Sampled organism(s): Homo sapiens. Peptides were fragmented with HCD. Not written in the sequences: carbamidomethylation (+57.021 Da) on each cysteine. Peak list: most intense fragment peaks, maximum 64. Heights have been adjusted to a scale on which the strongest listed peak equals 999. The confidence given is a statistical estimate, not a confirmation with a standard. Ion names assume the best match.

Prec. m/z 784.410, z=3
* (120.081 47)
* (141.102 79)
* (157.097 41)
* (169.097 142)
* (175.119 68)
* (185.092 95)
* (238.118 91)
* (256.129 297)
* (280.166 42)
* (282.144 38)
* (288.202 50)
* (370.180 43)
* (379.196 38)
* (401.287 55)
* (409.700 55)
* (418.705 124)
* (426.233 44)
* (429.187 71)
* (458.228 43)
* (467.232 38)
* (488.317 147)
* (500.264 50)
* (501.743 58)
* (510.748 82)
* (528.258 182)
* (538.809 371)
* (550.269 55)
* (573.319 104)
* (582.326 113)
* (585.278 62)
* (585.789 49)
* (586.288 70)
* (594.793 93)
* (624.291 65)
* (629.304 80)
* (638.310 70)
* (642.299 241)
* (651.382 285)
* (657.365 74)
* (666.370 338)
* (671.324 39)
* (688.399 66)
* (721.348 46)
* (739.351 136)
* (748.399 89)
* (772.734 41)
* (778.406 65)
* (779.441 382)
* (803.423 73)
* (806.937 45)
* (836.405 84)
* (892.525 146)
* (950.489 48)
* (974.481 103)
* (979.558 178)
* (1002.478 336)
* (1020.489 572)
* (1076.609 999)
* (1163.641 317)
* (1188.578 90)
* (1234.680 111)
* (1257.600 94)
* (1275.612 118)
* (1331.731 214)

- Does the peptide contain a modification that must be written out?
  Nope.

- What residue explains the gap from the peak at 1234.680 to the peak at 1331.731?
  The gap comes to 97.051. The residue that fits is proline (P), residue mass 97.053.

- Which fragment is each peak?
  175.119 y1 +R; 288.202 y2 +L; 401.287 y3 +I; 488.317 y4 +S; 651.382 y5 +Y; 779.441 y6 +Q; 892.525 y7 +I; 979.558 y8 +S; 1076.609 y9 +P; 538.809 y9(2+); 1163.641 y10 +S; 582.326 y10(2+); 1234.680 y11 +A; 1331.731 y12 +P; 666.370 y12(2+); 806.937 y15(2+) +PPS; 429.187 b4; 528.258 b5 +V; 585.278 b6 +G; 642.299 b7 +G; 739.351 b8 +P; 370.180 b8(2+); 836.405 b9 +P; 418.705 b9(2+); 467.232 b10(2+) +P; 1020.489 b11 +S; 510.748 b11(2+); 1188.578 b13 +PA; 594.793 b13(2+); 1275.612 b14 +S; 638.310 b14(2+); 573.319 y10-H2O(2+); 657.365 y12-H2O(2+); 624.291 b7-H2O; 721.348 b8-H2O; 409.700 b9-H2O(2+); 458.228 b10-H2O(2+); 1002.478 b11-H2O; 501.743 b11-H2O(2+); 550.269 b12-H2O(2+); 585.789 b13-H2O(2+); 1257.600 b14-H2O; 629.304 b14-H2O(2+); 500.264 a5; 778.406 parent-H2O(3+); 141.102 int(PA-CO); 157.097 int(VG); 169.097 int(PA); 185.092 int(PS); 238.118 int(SPA-H2O); 256.129 int(SPA); 282.144 int(PPS); 379.196 int(PPPS); 426.233 int(PSIQ); 120.081 imm. F; 586.288 b13-H2O(2+)+i

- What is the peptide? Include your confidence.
  SFGHVGGPPPSPASPSIQYSILR
Estimated probability: 99%

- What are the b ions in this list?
  b4, b5, b6, b7, b8, b9, b10, b11, b13 and b14.

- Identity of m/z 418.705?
  Peak m/z 418.705 -> b9(2+): the first 9 residues (SFGHVGGPP), charge 2+.

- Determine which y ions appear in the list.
  y1, y2, y3, y4, y5, y6, y7, y8, y9, y10, y11, y12 and y15.